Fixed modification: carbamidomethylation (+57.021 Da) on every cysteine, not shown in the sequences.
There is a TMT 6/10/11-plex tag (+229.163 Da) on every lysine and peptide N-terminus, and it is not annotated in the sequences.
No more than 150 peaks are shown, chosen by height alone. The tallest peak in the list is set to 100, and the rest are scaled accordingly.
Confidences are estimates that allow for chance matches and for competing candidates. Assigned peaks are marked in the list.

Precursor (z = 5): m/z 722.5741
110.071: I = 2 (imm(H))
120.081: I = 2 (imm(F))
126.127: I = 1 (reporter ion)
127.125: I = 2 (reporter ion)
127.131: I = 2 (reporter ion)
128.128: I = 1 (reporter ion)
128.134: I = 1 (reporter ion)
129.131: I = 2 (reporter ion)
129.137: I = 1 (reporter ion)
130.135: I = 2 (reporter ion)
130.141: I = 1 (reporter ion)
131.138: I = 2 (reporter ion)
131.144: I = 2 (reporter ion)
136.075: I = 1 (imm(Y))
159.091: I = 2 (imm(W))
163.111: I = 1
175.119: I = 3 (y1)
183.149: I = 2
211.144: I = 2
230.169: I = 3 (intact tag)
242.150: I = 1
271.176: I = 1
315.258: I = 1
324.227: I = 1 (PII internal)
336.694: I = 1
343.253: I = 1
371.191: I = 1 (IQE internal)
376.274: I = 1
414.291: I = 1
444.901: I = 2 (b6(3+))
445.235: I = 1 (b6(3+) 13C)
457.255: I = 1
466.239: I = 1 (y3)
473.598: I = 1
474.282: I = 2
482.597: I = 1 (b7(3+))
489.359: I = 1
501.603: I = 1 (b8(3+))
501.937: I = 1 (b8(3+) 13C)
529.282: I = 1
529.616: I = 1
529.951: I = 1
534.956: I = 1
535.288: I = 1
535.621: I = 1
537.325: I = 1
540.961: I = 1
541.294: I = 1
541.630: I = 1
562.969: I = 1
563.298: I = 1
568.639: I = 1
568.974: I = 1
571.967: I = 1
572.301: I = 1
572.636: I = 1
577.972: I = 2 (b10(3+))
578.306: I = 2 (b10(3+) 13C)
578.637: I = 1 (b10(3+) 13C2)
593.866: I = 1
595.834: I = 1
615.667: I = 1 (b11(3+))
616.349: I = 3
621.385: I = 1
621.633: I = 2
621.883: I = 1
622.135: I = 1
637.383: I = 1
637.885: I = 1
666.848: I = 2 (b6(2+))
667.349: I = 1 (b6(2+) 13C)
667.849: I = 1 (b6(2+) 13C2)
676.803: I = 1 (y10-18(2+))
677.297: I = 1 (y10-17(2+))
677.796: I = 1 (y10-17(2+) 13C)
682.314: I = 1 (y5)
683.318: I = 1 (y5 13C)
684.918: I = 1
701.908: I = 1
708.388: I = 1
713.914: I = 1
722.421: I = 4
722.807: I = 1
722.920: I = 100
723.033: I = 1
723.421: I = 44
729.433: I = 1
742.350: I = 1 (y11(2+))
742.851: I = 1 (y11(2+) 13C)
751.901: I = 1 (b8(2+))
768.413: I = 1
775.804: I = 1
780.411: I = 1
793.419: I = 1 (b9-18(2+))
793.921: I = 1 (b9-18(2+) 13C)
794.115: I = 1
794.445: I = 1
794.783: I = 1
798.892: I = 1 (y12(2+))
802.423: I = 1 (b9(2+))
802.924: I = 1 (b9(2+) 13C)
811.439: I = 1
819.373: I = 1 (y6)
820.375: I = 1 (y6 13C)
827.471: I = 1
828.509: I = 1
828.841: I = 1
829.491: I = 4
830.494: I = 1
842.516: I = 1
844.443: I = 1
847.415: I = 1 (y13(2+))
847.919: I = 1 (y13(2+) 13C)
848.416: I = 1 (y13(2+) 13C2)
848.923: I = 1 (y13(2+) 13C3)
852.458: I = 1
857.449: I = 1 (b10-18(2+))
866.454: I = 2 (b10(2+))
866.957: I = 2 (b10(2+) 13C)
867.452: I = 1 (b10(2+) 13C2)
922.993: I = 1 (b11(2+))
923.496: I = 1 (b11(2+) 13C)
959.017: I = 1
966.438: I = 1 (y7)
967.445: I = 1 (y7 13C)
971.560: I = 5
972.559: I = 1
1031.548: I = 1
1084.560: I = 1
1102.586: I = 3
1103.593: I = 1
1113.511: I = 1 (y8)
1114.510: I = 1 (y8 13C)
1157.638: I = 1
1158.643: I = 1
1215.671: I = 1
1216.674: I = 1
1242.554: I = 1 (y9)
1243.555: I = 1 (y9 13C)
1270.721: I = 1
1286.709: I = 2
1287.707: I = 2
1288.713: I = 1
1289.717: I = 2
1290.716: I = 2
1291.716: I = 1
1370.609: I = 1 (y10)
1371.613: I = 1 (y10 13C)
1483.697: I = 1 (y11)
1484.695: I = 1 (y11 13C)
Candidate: WFHCKDLGTQLAPIIQEFFHSEQYR (very strong, 99%)
Calculated mass: 3607.8440 Da
Precursor error: -2.7 ppm
Intensity explained: 24%
Cleavages seen: 17 of 24
Protein match: 3-hydroxyanthranilate 3,4-dioxygenase (Haao, Q78JT3)
Organism: Mus musculus
Order not shown by the fragments: W1-D6, S21-E22, Q23-Y24
Probable co-eluting peptide: LASDLLEWIR [z=2] - 414.291 (b2); 474.282 (y3); 616.349 (b4); 729.433 (b5); 829.491 (y6); 842.516 (b6); 971.560 (b7); 1031.548 (y8); 1102.586 (y9); 1157.638 (b8); 1270.721 (b9)

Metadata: Sample origin: Mus musculus. Cleaved with trypsin. Precursors were fragmented using HCD; instrument: Orbitrap Exploris 240.